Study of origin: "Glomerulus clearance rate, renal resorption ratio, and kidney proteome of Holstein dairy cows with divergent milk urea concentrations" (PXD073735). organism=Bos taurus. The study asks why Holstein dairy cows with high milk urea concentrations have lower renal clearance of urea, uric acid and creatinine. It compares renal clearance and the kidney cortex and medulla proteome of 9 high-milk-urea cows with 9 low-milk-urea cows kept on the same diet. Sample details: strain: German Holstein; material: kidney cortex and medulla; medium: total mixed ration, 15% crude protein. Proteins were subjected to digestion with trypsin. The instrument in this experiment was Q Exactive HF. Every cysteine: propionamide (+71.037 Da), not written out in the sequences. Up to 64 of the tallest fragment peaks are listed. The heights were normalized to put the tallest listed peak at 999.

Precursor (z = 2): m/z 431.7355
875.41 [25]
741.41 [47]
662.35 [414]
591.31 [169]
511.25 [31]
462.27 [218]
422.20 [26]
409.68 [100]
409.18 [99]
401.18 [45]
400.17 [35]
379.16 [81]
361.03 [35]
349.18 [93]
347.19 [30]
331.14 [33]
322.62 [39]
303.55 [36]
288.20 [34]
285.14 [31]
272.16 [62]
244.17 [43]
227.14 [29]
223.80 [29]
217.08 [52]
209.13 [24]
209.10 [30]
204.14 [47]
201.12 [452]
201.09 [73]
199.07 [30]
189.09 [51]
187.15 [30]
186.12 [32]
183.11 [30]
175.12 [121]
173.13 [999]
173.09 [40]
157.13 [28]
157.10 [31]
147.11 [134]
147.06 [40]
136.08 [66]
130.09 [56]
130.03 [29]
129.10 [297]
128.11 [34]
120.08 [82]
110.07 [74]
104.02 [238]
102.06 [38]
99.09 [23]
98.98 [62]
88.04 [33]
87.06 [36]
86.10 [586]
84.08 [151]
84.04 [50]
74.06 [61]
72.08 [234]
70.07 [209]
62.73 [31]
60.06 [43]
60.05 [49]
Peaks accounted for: y1 175.12, y3 349.18, y4 462.27, y5 591.31, y6 662.35, b2 201.12, b3 272.16, b2-H2O 183.11, a1 60.05, a2 173.13, a3 244.17, AE-CO internal 173.09, AE internal 201.09, immonium E-H2O 84.04, immonium L/I 86.10, immonium E 102.06
Potential peptides: {"SLAELSSR": 0.99}
Mods: none
Calculated mass: 861.4556 Da
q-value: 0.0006
Protein: Apolipoprotein A-IV (APOA4, Q32PJ2)
Protein's organism: Bos taurus
Measured neutral mass: 861.456 Da